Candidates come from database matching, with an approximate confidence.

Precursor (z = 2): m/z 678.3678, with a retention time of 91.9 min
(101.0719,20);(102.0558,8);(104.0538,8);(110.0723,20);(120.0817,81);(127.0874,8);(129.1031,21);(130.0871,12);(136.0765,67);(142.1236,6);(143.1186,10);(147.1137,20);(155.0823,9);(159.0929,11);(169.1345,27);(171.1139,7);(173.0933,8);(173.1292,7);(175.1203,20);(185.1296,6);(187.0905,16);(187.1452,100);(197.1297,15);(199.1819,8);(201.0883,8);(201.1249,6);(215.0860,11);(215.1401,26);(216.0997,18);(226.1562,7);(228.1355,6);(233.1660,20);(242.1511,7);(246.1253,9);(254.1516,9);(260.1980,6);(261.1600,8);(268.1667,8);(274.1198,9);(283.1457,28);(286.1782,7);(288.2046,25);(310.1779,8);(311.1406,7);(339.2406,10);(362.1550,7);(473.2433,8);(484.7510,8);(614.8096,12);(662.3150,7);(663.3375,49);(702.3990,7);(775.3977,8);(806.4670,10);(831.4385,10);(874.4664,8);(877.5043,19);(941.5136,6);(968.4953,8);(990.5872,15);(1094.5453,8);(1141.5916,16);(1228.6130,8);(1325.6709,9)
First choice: TIAELQNLYYK
Match probability: 99%
Elemental formula: C63H98N14O19 | Calculated mass: 1354.7133 Da | Precursor mass error: +5.7 ppm | Share of listed intensity explained: 35% | Cleavages seen: 6 of 10 | Organism: Candida albicans | Precursor neutral mass: 1354.721 Da | Residues whose order the peaks leave open: T1-I2, L5-L8
Ions assigned:
ion	m/z
a2	187.1452
Y immonium	136.0765
b2	215.1401
y1-H2O	129.1031
Q immonium	101.0719
y1	147.1137
y9	1141.5916
b2-H2O	197.1297
y1-NH3	130.0871
b3-H2O	268.1667
y2	310.1779
E immonium	102.0558
y3	473.2433
b3	286.1782
y7	941.5136

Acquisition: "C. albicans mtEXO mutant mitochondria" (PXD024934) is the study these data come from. Sample source (organism): Candida albicans. The sample: material: isolated mitochondria; extract: FASP trypsin digest. Enzymatic digestion was performed using trypsin. Note that the data were acquired on LTQ Orbitrap Elite with HCD fragmentation.